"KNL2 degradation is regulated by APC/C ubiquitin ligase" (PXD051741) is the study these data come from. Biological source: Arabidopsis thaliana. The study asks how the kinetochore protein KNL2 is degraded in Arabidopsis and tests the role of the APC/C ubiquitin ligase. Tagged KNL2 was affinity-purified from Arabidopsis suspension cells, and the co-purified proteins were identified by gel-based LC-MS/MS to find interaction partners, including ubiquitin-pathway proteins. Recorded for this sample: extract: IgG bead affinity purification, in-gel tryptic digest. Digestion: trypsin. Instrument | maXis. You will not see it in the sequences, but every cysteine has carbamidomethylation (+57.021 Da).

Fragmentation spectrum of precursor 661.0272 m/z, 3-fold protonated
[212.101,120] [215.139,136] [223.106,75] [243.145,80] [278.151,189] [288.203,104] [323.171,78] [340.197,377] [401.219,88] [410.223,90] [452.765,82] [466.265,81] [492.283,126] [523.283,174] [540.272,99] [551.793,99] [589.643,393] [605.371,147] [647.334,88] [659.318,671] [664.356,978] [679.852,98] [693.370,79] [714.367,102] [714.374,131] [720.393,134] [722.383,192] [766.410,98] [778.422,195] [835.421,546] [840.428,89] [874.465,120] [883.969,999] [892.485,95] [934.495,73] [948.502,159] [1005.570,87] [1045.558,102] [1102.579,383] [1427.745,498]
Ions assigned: 278.151 y2, 492.283 y4, 605.371 y5, 720.393 y6, 835.421 y7, 948.502 y8, 1045.558 y9, 523.283 y9++, 1102.579 y10, 551.793 y10++, 1427.745 y13, 714.374 y13++, 778.422 y14++, 883.969 y16++, 934.495 y17++, 215.139 b2, 679.852 b13-H2O++, 212.101 int PN, 243.145 int NK, 340.197 int PNK
What it could be:
1. ITPNKPIDGPLDDLTIMK	very strong, 98%
Mass error: -0.2 ppm
Intensity explained: 56%
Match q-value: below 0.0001
Residues the ladder does not order: P3-N4, P6-D8, T15-I16, M17-K18